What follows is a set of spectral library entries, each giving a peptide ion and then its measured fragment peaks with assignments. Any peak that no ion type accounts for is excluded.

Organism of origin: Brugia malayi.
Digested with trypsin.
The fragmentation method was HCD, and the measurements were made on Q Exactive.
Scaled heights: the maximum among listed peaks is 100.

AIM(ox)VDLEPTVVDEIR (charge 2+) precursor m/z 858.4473
- 104.053; 17.4 immonium M
- 157.133; 70.4 a2
- 175.118; 66.1 y1
- 185.127; 58.9 b2
- 201.122; 15.3 int TV
- 229.117; 15.6 int DL
- 247.110; 11.8 int M(ox)V
- 271.175; 8.6 y2-NH3
- 288.201; 14.6 y2
- 332.162; 45.9 b3
- 362.136; 16.3 int M(ox)VD
- 417.243; 16.9 y3
- 546.258; 11.0 b5
- 788.383; 9.7 b7
- 928.506; 100.0 y8
- 1057.543; 17.8 y9
How sure: confident, 99%

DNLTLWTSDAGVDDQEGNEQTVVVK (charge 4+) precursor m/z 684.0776
- 101.071; 28.8 immonium Q
- 102.055; 19.3 immonium E
- 129.066; 13.9 int AG
- 129.102; 62.3 y1-H2O
- 130.086; 46.6 y1-NH3
- 147.112; 66.4 y1
- 157.097; 15.8 int GV
- 159.076; 12.5 int DA-CO
- 159.091; 64.6 immonium W
- 171.149; 16.8 int VV-CO
- 173.128; 18.7 y3 2+
- 185.055; 48.3 int SD-H2O
- 187.071; 15.8 int DA
- 187.144; 22.1 int LT-CO
- 197.128; 12.1 int LT-H2O
- 199.144; 11.8 int VV
- 201.123; 26.0 int TV
- 202.082; 16.8 a2
- 203.066; 20.0 int SD
- 212.066; 19.8 b2-H2O
- 213.050; 20.1 b2-NH3
- 215.102; 10.3 int VD
- 215.138; 14.9 int LT
- 228.134; 14.5 int NL
- 230.077; 100.0 b2
- 231.061; 18.7 int DD
- 244.092; 30.7 int DQ
- 246.181; 45.4 y2
- 258.108; 12.8 int QE
- 286.103; 12.2 int TSD-H2O
- 304.113; 10.4 int TSD
- 315.165; 12.5 a3
- 331.123; 12.4 int SDAG
- 343.160; 29.3 b3
- 345.249; 46.6 y3
- 426.197; 44.9 b4-H2O
- 427.178; 11.1 b4-NH3
- 444.208; 18.4 b4
- 444.316; 19.0 y4
- 539.281; 31.4 b5-H2O
- 545.364; 22.1 y5
- 557.292; 12.4 b5
- 673.422; 24.8 y6
- 743.371; 13.1 b6
- 802.465; 19.1 y7
- 916.505; 15.6 y8
- 973.531; 35.4 y9
- 1102.571; 14.3 y10
How sure: confident, 99%

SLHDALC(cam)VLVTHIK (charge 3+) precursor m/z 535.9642
- 110.071; 100.0 immonium H
- 129.102; 7.4 y1-H2O
- 130.086; 6.7 y1-NH3
- 133.043; 27.5 immonium C(cam)
- 147.112; 7.0 y1
- 173.128; 12.5 a2
- 201.123; 5.6 b2
- 221.103; 5.1 int TH-H2O
- 223.155; 16.6 int LH-CO
- 239.113; 25.1 int TH
- 251.149; 18.3 int LH
- 253.092; 25.4 int HD
- 260.196; 5.6 y2
- 320.171; 18.3 b3-H2O
- 324.129; 10.1 int HDA
- 338.182; 29.4 b3
- 352.197; 13.8 int THI
- 397.255; 12.0 y3
- 437.212; 7.4 int LHDA
- 451.264; 9.8 int LVTH
- 453.208; 17.7 b4
- 498.303; 23.8 y4
- 506.235; 10.3 b5-H2O
- 524.245; 28.2 b5
- 597.370; 33.0 y5
- 637.328; 21.5 b6
- 703.379; 5.7 y12 2+
- 710.453; 30.0 y6
- 769.362; 5.4 a7
- 797.358; 13.6 b7
- 809.521; 7.3 y7
- 896.427; 11.2 b8
How sure: confident, 99%

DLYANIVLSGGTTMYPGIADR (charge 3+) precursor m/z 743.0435
- 104.053; 5.6 immonium M
- 136.075; 100.0 immonium Y
- 155.081; 17.1 int PG
- 158.092; 9.6 y1-NH3
- 175.118; 36.5 y1
- 186.086; 10.6 int AN
- 200.138; 13.3 int NI-CO
- 201.122; 43.5 a2
- 207.112; 4.3 int YA-CO
- 228.133; 4.8 int NI
- 229.117; 23.1 b2
- 235.106; 5.7 int YA
- 268.164; 10.3 int PGI
- 299.168; 7.5 int ANI
- 314.672; 25.0 y6 2+
- 349.149; 9.7 int YAN
- 361.181; 5.4 y3
- 392.179; 15.6 b3
- 396.204; 4.0 y7 2+
- 474.264; 3.2 y4
- 531.284; 17.6 y5
- 560.232; 4.2 b5-NH3
- 577.258; 3.5 b5
- 628.338; 70.5 y6
- 673.313; 3.3 b6-NH3
- 690.342; 5.9 b6
- 791.399; 34.4 y7
- 885.467; 4.2 b8-NH3
- 922.436; 15.6 y8
- 1023.481; 4.5 y9
How sure: confident, 99%

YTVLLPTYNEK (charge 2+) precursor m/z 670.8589
- 129.102; 39.3 y1-H2O
- 130.086; 7.7 y1-NH3
- 136.075; 95.4 immonium Y
- 147.113; 15.6 y1
- 171.112; 12.0 int PT-CO
- 173.128; 13.2 int TV-CO
- 181.097; 21.5 int PT-H2O
- 185.164; 20.3 int VL-CO
- 199.107; 12.4 int PT
- 199.180; 19.4 int LL-CO
- 201.123; 22.8 int TV
- 213.159; 13.5 int VL
- 227.175; 11.8 int LL
- 237.123; 32.6 a2
- 244.092; 7.6 int NE
- 247.107; 79.5 b2-H2O
- 258.144; 12.1 y2-H2O
- 265.118; 24.6 b2
- 276.155; 6.2 y2
- 314.207; 8.2 int TVL
- 346.175; 43.6 b3-H2O
- 364.186; 12.2 b3
- 373.171; 8.9 y3-NH3
- 390.197; 11.6 y3
- 449.275; 6.7 a4
- 459.259; 7.2 b4-H2O
- 476.213; 8.0 int PTYN
- 477.270; 10.6 b4
- 553.261; 12.2 y4
- 572.343; 7.3 b5-H2O
- 654.306; 6.5 y5
- 751.360; 100.0 y6
- 864.444; 28.9 y7
- 977.528; 21.1 y8
- 1076.596; 12.9 y9
How sure: confident, 99%